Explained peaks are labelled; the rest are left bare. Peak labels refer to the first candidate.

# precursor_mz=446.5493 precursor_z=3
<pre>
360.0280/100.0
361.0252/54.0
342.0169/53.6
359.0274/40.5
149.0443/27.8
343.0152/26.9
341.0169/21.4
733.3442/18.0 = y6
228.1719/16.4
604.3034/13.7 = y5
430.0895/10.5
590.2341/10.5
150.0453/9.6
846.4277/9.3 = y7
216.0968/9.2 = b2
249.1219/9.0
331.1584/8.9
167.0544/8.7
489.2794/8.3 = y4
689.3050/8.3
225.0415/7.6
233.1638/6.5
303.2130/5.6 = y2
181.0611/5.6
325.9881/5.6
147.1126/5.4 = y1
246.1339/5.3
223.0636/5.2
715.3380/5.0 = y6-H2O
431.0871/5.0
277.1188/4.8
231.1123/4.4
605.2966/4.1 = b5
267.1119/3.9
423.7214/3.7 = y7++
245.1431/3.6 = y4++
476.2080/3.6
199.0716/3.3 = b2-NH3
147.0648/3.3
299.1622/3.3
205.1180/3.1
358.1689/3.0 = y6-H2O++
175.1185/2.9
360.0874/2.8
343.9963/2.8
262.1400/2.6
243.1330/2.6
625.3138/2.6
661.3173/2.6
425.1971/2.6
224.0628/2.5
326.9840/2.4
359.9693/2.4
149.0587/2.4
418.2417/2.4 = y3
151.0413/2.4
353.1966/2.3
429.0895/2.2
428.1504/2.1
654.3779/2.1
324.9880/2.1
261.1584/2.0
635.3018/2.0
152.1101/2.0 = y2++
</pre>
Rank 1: SQEFLEDADRK
ID confidence: near certain, 99%
Modifications: none
Precursor mass error: +0.1 ppm
Bonds covered: 8 of 10
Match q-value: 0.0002
Protein: Vascular cell adhesion protein 1 (VCAM1, P19320)
Protein positions: 161-171
Protein's organism: Homo sapiens
Residues whose order the peaks leave open: S1-Q2, E3-F4

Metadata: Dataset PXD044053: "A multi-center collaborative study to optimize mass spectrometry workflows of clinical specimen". The sample was obtained from Homo sapiens. The protease here was trypsin. Note that fragmentation was by HCD.